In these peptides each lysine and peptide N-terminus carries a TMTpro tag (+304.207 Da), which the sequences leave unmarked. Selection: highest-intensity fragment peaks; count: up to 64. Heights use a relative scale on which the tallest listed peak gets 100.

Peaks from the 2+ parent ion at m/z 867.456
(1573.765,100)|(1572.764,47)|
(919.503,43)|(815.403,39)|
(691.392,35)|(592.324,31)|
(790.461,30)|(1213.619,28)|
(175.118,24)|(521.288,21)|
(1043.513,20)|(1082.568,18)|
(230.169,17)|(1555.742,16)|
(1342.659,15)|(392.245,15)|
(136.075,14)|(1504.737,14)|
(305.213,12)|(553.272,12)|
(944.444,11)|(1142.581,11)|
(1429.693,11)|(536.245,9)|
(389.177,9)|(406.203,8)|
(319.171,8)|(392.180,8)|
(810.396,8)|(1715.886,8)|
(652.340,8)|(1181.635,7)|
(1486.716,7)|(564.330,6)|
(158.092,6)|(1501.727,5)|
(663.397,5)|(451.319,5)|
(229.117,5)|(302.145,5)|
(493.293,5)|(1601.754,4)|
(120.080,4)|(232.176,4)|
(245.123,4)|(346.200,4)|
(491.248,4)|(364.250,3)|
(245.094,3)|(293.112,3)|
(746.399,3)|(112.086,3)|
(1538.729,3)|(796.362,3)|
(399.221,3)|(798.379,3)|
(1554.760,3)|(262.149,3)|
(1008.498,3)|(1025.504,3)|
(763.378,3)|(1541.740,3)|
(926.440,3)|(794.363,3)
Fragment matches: 112.086 imm(R-NH3); 120.080 imm(F); 136.075 imm(Y); 158.092 y(1)-NH3; 175.118 y(1); 229.117 VE internal; 245.123 y(2)-NH3; 262.149 y(2); 293.112 EY internal; 302.145 y(3)-NH3; 305.213 intact tag; 319.171 y(3); 364.250 a(1); 389.177 y(4)-NH3; 392.180 VEY internal; 392.245 b(1); 399.221 EAVV internal; 406.203 y(4); 491.248 VVEY internal; 493.293 a(2); 521.288 b(2); 536.245 y(5)-NH3; 553.272 y(5); 564.330 a(3); 592.324 b(3); 652.340 y(6); 663.397 a(4); 691.392 b(4); 790.461 b(5); 798.379 y(7)-NH3; 815.403 y(7); 919.503 b(6); 926.440 y(8)-H2O; 944.444 y(8); 1025.504 y(9)-H2O; 1043.513 y(9); 1082.568 b(7); 1142.581 y(10); 1181.635 b(8); 1213.619 y(11); 1342.659 y(12)
Ranked matches:
  SEAVVEYVFSGSR	0.99
Modifications: only the fixed ones
Formula: C71[13C]7H121N17[15N]2O25
Bond coverage: 12 of 12
Organism: Mus musculus
Observed mass: 1732.897 Da

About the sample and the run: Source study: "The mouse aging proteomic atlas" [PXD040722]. Organism of origin: Mus musculus. Sample conditions: strain: C57BL/6J; genotype: wild type; mixed in run: ages 6, 15, 24 and 30 months. Cleaved with trypsin. Acquisition instrument: Orbitrap Fusion Lumos.